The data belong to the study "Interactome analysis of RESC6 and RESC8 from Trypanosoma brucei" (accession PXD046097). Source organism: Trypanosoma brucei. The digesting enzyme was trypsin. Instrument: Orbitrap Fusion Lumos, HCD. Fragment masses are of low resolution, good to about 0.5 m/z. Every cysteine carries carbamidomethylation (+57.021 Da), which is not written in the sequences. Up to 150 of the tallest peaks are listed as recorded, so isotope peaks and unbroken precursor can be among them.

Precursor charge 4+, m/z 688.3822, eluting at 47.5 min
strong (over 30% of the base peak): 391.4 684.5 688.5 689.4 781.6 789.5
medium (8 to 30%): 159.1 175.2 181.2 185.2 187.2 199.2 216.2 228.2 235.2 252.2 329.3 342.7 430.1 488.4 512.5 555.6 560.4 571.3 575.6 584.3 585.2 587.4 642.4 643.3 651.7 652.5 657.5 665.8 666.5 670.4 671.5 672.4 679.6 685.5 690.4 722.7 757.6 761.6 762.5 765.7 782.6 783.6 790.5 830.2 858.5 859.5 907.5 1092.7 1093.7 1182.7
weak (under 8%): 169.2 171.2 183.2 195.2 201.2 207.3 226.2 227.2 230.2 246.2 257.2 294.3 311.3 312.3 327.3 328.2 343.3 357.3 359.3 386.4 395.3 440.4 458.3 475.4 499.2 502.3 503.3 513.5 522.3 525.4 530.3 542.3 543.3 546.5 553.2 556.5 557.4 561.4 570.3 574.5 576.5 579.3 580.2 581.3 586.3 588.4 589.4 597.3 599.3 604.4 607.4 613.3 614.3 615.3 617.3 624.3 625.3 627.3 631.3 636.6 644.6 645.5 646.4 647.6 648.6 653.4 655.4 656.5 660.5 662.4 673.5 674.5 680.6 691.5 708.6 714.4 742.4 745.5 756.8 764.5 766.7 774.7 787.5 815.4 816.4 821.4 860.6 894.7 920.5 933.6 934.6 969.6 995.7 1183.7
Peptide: RPYATTVPHSGYLSKPTLPPVEALR, probability 99%
Precursor error: +3.0 ppm; Bond coverage: 11 of 24; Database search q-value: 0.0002; From protein: Paraflagellar rod component (Tb08.29O9.260, Q580G8); Position in protein: 9-33; Protein's organism: Trypanosoma brucei
Interpreted peaks:
- 175.2: y(1)
- 226.2: a(2)
- 359.3: y(3)
- 391.4: y(7)++
- 488.4: y(4)
- 587.4: y(5)
- 589.4: b(5)
- 684.5: y(6)
- 685.5: y(6) M+1
- 764.5: y(7)-NH3
- 781.6: y(7)
- 782.6: y(7) M+1
- 789.5: b(7)
- 790.5: b(7) M+1
- 830.2: b(15)++
- 858.5: a(8)
- 894.7: y(8)
- 995.7: y(9)
- 1092.7: y(10)
- 1093.7: y(10) M+1